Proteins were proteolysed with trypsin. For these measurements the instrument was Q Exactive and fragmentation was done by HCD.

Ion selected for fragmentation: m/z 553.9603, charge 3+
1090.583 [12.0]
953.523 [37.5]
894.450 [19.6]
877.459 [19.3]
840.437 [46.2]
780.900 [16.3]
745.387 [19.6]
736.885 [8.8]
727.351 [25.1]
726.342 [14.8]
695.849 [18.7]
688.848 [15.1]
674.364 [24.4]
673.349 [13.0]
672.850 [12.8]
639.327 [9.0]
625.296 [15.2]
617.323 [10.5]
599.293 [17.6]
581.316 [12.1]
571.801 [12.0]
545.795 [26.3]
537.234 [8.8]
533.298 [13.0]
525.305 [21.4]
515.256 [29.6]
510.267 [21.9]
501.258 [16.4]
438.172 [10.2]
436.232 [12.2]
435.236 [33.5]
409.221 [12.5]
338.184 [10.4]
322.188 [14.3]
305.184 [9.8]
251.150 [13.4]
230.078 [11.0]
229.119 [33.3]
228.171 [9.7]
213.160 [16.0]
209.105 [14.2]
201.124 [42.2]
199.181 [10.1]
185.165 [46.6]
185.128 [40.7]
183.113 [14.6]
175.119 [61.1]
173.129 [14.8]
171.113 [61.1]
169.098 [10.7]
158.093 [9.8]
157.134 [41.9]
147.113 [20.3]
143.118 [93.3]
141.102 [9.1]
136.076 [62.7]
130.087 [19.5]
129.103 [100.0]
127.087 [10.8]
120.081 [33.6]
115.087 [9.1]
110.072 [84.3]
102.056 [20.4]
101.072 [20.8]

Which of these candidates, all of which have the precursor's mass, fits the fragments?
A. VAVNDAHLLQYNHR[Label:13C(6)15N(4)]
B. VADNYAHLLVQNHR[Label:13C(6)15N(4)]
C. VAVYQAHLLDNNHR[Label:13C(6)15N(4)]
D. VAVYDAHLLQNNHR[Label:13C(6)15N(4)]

VAVNDAHLLQYNHR[Label:13C(6)15N(4)] (A).

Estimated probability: 99%
Ions assigned:
101.07 Imm-Q
110.07 Imm-H
136.08 Imm-Y
143.12 a2
171.11 b2
185.13 y1
322.19 y2
436.23 y3
438.17 internal-NDAH
545.80 y8^2
581.32 y9^2
599.29 y4
695.85 y11^2
727.35 y5
745.39 y12^2
780.90 y13^2
840.44 y6
953.52 y7
1090.58 y8